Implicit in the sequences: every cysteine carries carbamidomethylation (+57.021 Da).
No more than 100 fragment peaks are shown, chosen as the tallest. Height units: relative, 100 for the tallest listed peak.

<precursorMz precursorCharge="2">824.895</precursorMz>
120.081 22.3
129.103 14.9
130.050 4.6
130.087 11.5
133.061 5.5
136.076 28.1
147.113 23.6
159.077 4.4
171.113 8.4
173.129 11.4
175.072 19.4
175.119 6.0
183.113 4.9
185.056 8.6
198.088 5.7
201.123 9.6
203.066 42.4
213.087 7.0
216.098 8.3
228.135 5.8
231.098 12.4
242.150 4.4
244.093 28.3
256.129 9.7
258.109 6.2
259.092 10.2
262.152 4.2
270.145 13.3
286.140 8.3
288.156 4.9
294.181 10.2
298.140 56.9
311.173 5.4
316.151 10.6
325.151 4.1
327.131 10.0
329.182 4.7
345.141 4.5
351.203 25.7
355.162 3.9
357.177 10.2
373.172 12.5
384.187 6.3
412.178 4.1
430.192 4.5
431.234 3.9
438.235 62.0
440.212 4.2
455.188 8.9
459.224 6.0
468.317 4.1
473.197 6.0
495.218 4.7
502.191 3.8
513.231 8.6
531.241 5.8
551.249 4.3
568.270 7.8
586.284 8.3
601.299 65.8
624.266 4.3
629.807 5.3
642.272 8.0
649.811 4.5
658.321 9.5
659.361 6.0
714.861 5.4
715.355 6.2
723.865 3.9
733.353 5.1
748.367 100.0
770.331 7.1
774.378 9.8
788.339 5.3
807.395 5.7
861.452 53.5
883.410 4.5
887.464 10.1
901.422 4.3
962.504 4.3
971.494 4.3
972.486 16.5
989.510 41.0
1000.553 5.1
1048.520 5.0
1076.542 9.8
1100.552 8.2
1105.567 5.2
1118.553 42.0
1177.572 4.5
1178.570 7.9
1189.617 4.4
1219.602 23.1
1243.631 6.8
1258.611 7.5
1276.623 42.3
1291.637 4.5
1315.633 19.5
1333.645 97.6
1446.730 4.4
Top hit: DSLGGTEQIFYSGFK
Probability: 0.99
Modified residues: none; Formula: C75H109N17O25; Share of listed intensity explained: 79%; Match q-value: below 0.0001; Stretches of unproven order: D1-S2
Peak annotations: {"y1": 147.11, "y2": 294.18, "y3": 351.20, "y4": 438.24, "y5": 601.30, "y6": 748.37, "y7": 861.45, "y7++": 431.23, "y8": 989.51, "y9": 1118.55, "y10": 1219.60, "y11": 1276.62, "y12": 1333.65, "y13": 1446.73, "y13++": 723.87, "b2": 203.07, "b3": 316.15, "b4": 373.17, "b5": 430.19, "b6": 531.24, "b8": 788.34, "b9": 901.42, "y1-H2O": 129.10, "y1-NH3": 130.09, "y8-H2O": 971.49, "y8-NH3": 972.49, "y9-H2O": 1100.55, "y11-H2O": 1258.61, "y11-H2O++": 629.81, "y12-H2O": 1315.63, "y12-H2O++": 658.32, "y13-H2O++": 714.86, "y13-NH3++": 715.36, "b2-H2O": 185.06, "b3-H2O": 298.14, "b4-H2O": 355.16, "b6-H2O": 513.23, "b7-H2O": 642.27, "b8-H2O": 770.33, "b9-H2O": 883.41, "a2": 175.07, "a3": 288.16, "internal GT": 159.08, "internal LG": 171.11, "internal SL-CO": 173.13, "internal SL-H2O": 183.11, "internal GGT-H2O": 198.09, "internal SL": 201.12, "internal TE-H2O": 213.09, "internal GGT": 216.10, "internal LGG": 228.14, "internal TE": 231.10, "internal QI": 242.15, "internal EQ": 258.11, "internal LGGT": 329.18, "internal GGTE": 345.14, "internal FYSG": 455.19, "Imm-F": 120.08, "Imm-Y": 136.08}

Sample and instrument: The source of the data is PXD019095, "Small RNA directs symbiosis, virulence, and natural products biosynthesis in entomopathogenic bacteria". The sample was taken from Photorhabdus laumondii. The proteins underwent trypsin digestion. The mass spectrometer used for acquisition was Q Exactive.